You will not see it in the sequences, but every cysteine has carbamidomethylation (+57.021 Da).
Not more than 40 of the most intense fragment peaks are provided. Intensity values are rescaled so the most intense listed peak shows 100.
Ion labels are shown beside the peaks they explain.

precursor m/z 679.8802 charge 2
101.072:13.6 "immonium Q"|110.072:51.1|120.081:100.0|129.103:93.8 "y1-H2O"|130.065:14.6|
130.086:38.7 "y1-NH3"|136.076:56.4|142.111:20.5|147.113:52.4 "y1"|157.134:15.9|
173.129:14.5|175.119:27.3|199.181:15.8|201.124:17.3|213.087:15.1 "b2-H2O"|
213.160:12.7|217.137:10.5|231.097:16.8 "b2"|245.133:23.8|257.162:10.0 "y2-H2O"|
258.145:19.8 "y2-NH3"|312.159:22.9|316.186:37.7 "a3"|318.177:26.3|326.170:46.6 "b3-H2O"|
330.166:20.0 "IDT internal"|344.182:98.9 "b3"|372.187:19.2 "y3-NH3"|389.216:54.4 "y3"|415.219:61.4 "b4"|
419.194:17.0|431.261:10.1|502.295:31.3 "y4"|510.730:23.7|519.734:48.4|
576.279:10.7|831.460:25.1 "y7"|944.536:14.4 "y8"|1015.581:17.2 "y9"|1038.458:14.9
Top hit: [+27.9949]-TTIAIDTILNQK
Reliability: 0.85
Next best: nothing close

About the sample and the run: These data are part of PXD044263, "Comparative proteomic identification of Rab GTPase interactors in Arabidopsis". Taxonomy: Arabidopsis thaliana. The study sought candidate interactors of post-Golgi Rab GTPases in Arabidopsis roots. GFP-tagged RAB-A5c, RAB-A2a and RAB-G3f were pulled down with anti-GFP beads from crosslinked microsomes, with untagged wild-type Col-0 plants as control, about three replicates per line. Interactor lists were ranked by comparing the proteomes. Sample conditions: strain: Col-0; material: roots; treatment: naphthyl acetic acid; dose: 5 µM; time: 3 days after treatment (17 days growth); medium: 0.3x Murashige and Skoog, 1% sucrose, liquid; extract: anti-GFP co-immunoprecipitation of crosslinked microsomes. enzyme=trypsin. Measured on Q Exactive.